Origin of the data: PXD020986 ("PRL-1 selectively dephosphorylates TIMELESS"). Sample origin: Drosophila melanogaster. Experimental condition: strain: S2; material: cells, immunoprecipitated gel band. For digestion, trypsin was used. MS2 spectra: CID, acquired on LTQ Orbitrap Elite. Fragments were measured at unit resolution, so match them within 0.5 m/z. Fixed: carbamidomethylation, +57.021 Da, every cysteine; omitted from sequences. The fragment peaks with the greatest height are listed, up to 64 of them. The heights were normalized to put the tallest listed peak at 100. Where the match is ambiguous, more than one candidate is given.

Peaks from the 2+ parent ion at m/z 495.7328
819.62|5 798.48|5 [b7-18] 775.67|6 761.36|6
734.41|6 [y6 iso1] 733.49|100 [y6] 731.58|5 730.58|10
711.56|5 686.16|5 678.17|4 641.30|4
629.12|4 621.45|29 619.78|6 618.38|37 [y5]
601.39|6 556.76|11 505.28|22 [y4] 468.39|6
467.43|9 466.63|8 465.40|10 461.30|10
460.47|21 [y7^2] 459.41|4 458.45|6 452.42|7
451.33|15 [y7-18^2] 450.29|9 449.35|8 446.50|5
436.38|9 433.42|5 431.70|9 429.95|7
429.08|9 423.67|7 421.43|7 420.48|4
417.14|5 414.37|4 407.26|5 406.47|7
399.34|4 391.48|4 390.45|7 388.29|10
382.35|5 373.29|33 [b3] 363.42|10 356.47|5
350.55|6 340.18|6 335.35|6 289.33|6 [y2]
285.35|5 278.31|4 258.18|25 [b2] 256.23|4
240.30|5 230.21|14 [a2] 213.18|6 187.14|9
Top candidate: AWDIDTNR
Assignment confidence: 0.99
Lower-ranked matches: none in contention
Mods: none | Theoretical neutral mass: 989.4567 Da | Precursor mass error: -5.7 ppm | Cleavages seen: 5 of 7 | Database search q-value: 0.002 | Precursor neutral mass: 989.451 Da